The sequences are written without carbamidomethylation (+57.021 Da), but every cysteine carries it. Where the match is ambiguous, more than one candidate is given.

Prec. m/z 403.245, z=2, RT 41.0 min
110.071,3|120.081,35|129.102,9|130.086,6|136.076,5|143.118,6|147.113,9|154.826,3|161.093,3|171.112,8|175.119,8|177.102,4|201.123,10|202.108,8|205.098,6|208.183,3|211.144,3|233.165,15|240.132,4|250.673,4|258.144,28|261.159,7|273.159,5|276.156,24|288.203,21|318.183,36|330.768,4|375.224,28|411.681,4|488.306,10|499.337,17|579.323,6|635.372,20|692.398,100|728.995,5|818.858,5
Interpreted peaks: 120.081 [immonium F]; 129.102 [y1-H2O]; 130.086 [y1-NH3]; 143.118 [a2]; 147.113 [y1]; 171.112 [b2]; 177.102 [internal GF-CO]; 205.098 [internal GF]; 233.165 [internal FI-CO]; 258.144 [y2-H2O]; 261.159 [internal FI]; 276.156 [y2]; 318.183 [b3]; 375.224 [y3]; 488.306 [y4]; 635.372 [y5]; 692.398 [y6]
Suggested sequence: LGFIVEK, probability 99%
Chemical formula: C39H64N8O10
Bonds covered: 6 of 6
From protein: P2X purinoceptor 2 (P2RX2, Q9UBL9)
Taxon: Homo sapiens
Stretches of unproven order: none

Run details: The biological material was derived from Homo sapiens. The proteins were cleaved with trypsin. MS2 fragmentation method: HCD.